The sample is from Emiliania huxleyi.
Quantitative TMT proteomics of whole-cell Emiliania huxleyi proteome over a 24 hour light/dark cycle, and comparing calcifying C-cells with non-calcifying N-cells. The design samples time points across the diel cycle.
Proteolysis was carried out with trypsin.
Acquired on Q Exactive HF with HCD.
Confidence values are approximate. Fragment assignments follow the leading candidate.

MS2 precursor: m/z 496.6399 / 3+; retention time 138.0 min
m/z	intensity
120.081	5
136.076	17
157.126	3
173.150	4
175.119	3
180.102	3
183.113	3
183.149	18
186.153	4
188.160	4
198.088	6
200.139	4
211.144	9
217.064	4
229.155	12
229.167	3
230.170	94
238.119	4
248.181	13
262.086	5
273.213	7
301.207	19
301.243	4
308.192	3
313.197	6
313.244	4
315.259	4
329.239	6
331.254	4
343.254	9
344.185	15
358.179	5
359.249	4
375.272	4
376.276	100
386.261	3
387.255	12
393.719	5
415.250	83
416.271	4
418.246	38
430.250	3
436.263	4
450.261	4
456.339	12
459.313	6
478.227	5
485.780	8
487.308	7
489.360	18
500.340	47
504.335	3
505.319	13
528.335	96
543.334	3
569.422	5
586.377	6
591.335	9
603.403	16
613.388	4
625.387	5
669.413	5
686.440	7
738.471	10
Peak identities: {"376.276": "y1", "489.360": "y2", "603.403": "y3", "301.207": "b1", "415.250": "b2", "528.335": "b3", "625.387": "b4", "738.471": "b5", "359.249": "y1-NH3", "586.377": "y3-NH3", "686.440": "y4-CH4SO", "273.213": "a1", "387.255": "a2", "500.340": "a3", "183.149": "IP-CO internal", "211.144": "IP internal", "262.086": "M[Oxidation]N internal", "358.179": "PLM[Oxidation] internal", "230.170": "cleaved tag"}
Suggested sequence: [TMT6plex]-ANIPLM[Oxidation]NLK[TMT6plex] (confidence 99%)
Calculated mass: 1486.8947 Da
Matched intensity: 66%
Bonds covered: 8 of 8
Protein: Uncharacterized protein (EHUX00137_LOCUS28371, A0A7S3SX66)
Neutral mass: 1486.898 Da